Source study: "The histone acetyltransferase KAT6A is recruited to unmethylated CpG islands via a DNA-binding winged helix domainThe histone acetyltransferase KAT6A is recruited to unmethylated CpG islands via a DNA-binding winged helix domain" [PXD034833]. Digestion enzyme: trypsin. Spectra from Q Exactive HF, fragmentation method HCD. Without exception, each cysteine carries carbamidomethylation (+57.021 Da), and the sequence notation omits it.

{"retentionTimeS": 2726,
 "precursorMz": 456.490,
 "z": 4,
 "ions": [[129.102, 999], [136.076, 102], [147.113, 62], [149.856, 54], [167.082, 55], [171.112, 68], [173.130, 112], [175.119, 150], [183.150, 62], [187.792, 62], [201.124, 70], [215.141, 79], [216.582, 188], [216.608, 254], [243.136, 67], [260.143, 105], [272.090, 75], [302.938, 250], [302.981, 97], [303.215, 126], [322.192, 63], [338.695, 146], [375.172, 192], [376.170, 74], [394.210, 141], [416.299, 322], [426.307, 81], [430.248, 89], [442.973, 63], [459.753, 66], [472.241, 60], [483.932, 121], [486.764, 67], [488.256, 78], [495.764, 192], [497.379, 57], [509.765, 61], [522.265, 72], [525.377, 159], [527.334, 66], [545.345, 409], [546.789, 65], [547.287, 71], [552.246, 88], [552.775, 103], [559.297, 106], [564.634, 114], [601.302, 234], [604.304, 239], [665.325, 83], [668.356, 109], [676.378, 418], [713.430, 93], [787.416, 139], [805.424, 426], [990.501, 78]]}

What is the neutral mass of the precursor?
1821.931 Da, obtained as 4 × (m/z − 1.00728).

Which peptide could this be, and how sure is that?
MKDLKDSSIEMELRK
Estimated probability: 0.99

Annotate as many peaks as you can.
129.102 [y(1)-H2O]; 147.113 [y(1)]; 173.130 [int. SI-CO]; 201.124 [int. SI]; 215.141 [int. IE-CO]; 243.136 [int. IE]; 260.143 [b(2)]; 303.215 [y(2)]; 338.695 [y(5)²⁺]; 375.172 [b(3)]; 394.210 [y(6)-H2O²⁺]; 416.299 [y(3)]; 459.753 [y(7)²⁺]; 472.241 [int. DLKD]; 488.256 [b(4)]; 509.765 [b(9)²⁺]; 527.334 [y(4)-H2O]; 545.345 [y(4)]; 546.789 [y(9)²⁺]; 547.287 [y(9)²⁺+i]; 564.634 [y(14)³⁺]; 604.304 [y(10)²⁺]; 668.356 [y(11)²⁺]; 676.378 [y(5)]; 787.416 [y(6)-H2O]; 805.424 [y(6)]

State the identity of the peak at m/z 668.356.
For m/z 668.356, the assignment is y(11)²⁺: the last 11 residues (KDSSIEMELRK), charge 2+.

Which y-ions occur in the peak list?
y1, y2, y3, y4, y5, y6, y7, y9, y10, y11 and y14.

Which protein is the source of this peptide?
MAX gene-associated protein (MGA, Q8IWI9), residues 2780 to 2794.